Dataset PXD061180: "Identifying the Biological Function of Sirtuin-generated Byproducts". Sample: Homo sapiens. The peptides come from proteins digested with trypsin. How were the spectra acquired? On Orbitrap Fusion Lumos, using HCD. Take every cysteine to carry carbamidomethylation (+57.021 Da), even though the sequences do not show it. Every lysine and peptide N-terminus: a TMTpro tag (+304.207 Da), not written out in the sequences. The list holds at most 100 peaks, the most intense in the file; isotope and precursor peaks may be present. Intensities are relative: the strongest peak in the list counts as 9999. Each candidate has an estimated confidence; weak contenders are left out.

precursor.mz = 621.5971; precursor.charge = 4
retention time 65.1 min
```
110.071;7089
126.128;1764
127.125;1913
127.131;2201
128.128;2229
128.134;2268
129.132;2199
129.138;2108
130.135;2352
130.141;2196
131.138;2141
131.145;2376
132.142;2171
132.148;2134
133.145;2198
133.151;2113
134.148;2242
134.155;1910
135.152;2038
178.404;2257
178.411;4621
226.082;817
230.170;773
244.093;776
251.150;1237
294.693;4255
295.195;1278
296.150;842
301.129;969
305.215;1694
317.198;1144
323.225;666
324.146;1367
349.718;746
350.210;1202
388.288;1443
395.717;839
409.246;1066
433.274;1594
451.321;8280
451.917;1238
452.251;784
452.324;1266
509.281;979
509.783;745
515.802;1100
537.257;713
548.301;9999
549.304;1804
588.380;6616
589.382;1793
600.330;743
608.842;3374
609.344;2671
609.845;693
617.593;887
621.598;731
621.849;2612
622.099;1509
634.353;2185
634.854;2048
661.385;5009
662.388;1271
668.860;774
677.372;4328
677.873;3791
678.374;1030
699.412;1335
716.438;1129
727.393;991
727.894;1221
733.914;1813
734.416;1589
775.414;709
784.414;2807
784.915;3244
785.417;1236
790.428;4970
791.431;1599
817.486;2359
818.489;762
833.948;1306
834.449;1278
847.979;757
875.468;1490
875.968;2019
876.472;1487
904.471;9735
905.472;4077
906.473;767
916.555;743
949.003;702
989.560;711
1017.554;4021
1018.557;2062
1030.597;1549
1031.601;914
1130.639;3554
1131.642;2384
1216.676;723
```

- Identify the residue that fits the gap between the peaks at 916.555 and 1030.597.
  Gap: 114.042 | Match: asparagine (N) | Residue mass: 114.043

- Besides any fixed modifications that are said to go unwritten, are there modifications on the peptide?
  No reportable modification.

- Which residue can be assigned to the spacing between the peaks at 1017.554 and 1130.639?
  Taking the difference yields 113.085, in agreement with leucine or isoleucine (L/I), residue mass 113.084.

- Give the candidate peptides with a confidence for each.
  {"QDIENILHWNVTQHK": "very strong"}

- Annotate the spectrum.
  110.071 immonium H
126.128 tag reporter
127.125 tag reporter
127.131 tag reporter
128.128 tag reporter
128.134 tag reporter
129.132 tag reporter
129.138 tag reporter
130.135 tag reporter
130.141 tag reporter
131.138 tag reporter
131.145 tag reporter
132.142 tag reporter
132.148 tag reporter
133.145 tag reporter
133.151 tag reporter
134.148 tag reporter
134.155 tag reporter
135.152 tag reporter
226.082 internal EN-H2O
244.093 internal EN
251.150 internal LH
294.693 y2++
295.195 y2++ M+1
296.150 internal HW-CO
301.129 internal WN
305.215 cleaved tag
324.146 internal HW
350.210 y3-NH3++
409.246 y4++
433.274 b1
451.321 y1
451.917 y8+++
452.251 y8+++ M+1
452.324 y1 M+1
515.802 y6++
537.257 internal HWNV
548.301 b2
549.304 b2 M+1
588.380 y2
589.382 y2 M+1
600.330 y7-NH3++
608.842 y7++
609.344 y7++ M+1
609.845 y7++ M+2
621.598 parent++++
634.353 b8++
634.854 b8++ M+1
661.385 b3
662.388 b3 M+1
668.860 y8-NH3++
677.372 y8++
677.873 y8++ M+1
678.374 y8++ M+2
699.412 y3-NH3
716.438 y3
727.393 b9++
727.894 b9++ M+1
733.914 y9++
734.416 y9++ M+1
775.414 b10-H2O++
784.414 b10++
784.915 b10++ M+1
785.417 b10++ M+2
790.428 b4
791.431 b4 M+1
817.486 y4
818.489 y4 M+1
833.948 b11++
834.449 b11++ M+1
875.468 b12-H2O++
875.968 b12-H2O++ M+1
876.472 a5
904.471 b5
905.472 b5 M+1
906.473 b5 M+2
916.555 y5
989.560 a6
1017.554 b6
1018.557 b6 M+1
1030.597 y6
1031.601 y6 M+1
1130.639 b7
1131.642 b7 M+1
1216.676 y7

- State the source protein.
  Cytoplasmic aconitate hydratase (ACO1, P21399), residues 58 to 72.

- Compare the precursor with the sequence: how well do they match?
  The computed m/z is 621.5967; the error is therefore +0.6 ppm.

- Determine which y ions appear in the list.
  y1, y2, y3, y4, y5, y6, y7, y8 and y9.